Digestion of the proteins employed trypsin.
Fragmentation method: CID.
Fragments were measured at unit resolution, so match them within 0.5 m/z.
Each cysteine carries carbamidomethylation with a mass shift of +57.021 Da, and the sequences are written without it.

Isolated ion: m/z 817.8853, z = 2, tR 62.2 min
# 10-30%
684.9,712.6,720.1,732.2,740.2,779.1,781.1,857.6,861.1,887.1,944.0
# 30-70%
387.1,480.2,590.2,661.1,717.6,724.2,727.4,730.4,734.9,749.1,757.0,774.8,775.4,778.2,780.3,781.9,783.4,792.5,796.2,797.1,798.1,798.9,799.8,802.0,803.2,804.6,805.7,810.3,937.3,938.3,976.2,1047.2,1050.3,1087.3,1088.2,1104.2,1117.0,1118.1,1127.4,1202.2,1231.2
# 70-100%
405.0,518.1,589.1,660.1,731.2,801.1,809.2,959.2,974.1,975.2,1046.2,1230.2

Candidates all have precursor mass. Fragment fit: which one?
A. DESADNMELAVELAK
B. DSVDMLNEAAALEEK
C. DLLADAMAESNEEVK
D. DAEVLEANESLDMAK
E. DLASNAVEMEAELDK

Candidate B. Matching the b and y ions to the spectrum gives 2 for A, 13 for B, 2 for C, 1 for D and 1 for E.

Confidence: very high
What each peak is: 405.0: y3 +EEK, 518.1: y4 +L, 589.1: y5 +A, 660.1: y6 +A, 731.2: y7 +A, 974.1: y9 +NE, 1087.3: y10 +L, 975.2: b9, 1046.2: b10 +A, 887.1: b8-NH3, 590.2: y5 isotope, 732.2: y7 isotope, 976.2: b9 isotope, 1047.2: b10 isotope